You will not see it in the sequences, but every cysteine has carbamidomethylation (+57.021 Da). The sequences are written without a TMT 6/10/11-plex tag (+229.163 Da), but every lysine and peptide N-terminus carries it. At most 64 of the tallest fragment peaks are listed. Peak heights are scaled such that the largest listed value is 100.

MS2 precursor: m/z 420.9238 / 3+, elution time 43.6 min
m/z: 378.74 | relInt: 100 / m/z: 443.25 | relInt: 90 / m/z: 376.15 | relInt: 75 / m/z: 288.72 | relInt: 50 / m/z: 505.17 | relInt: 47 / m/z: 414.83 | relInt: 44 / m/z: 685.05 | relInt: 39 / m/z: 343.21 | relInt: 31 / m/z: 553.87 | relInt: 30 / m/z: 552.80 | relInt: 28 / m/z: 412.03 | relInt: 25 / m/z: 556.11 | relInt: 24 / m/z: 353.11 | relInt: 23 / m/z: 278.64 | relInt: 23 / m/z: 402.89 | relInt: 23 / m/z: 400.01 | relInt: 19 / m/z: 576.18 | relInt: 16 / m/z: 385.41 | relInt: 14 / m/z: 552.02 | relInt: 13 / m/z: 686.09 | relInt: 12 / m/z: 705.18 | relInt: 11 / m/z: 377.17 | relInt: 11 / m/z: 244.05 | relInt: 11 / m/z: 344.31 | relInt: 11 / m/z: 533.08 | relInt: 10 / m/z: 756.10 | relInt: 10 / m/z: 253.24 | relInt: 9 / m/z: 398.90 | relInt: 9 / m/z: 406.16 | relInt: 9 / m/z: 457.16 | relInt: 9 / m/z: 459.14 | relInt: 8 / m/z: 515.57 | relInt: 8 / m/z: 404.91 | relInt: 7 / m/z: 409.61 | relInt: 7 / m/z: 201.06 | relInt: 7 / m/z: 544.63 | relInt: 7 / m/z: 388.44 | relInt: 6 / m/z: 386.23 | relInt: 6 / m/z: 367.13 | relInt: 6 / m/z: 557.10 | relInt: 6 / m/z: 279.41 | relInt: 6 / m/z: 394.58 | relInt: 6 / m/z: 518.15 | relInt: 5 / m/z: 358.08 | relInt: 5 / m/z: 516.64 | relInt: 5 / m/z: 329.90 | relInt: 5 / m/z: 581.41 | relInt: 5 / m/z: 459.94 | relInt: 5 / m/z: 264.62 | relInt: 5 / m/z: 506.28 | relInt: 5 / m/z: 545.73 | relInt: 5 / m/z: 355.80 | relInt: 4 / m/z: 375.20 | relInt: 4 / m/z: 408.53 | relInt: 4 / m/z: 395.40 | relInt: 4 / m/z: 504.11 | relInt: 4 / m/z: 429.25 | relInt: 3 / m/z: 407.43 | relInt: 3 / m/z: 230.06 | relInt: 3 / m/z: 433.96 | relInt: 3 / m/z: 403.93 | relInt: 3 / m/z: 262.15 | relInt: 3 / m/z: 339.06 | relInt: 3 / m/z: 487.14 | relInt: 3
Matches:
#1 QVVEAEK 99%
Formula: C50[13C]8H99N11[15N]2O17 | Mass error: +0.4 ppm | Explained intensity: 60% | Cleavages seen: 5 of 6 | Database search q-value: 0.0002 | Source protein: SEC23-interacting protein (Sec23ip, G3X928) | Position in protein: 914-920 | Taxon: Mus musculus | Measured neutral mass: 1259.750 Da | Residues whose order the peaks leave open: Q1-V2
Explained peaks: y1 = 376.15, y2 = 505.17, y2++ = 253.24, y3 = 576.18, y3++ = 288.72, y4 = 705.18, y4++ = 353.11, y5++ = 402.89, b2 = 457.16, b3 = 556.11, b3++ = 278.64, b4++ = 343.21, b5++ = 378.74, b6++ = 443.25, y2-H2O = 487.14, p-H2O+++ = 414.83, y1 isotope = 377.17, y2 isotope = 506.28, b3 isotope = 557.10

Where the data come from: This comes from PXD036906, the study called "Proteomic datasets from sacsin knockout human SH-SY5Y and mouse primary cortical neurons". This one is from Mus musculus. Digestion protease: trypsin. Method used for fragmentation: CID. Fragment tolerance: 0.5 m/z.